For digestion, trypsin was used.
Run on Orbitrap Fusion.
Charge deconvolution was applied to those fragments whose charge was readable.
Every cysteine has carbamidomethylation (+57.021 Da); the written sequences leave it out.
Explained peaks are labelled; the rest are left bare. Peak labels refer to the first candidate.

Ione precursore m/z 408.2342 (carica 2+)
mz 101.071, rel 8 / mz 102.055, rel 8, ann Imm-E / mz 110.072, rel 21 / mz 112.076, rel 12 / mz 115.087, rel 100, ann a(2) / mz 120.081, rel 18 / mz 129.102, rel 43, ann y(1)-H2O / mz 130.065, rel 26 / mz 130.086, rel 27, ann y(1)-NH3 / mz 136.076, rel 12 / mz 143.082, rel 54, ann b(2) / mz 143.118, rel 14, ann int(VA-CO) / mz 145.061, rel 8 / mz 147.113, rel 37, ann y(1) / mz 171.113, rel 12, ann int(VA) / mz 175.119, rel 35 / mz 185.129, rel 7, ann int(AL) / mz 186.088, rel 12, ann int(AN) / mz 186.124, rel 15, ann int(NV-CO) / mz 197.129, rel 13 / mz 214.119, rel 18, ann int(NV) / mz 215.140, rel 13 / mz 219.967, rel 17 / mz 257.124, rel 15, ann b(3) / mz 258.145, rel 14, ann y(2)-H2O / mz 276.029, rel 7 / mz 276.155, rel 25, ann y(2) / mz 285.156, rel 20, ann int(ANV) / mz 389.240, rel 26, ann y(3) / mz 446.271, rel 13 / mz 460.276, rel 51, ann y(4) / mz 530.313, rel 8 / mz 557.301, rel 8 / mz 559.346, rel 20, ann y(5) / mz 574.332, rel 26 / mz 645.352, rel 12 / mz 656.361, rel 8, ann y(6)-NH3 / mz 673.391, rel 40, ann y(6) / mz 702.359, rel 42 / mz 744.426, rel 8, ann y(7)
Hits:
1. AANVALEK	99%
PTMs: none
Formula: C35H62N10O12
Precursor mass error: -1.2 ppm
Backbone bonds with an ion: 7 of 7
Measured neutral mass: 814.454 Da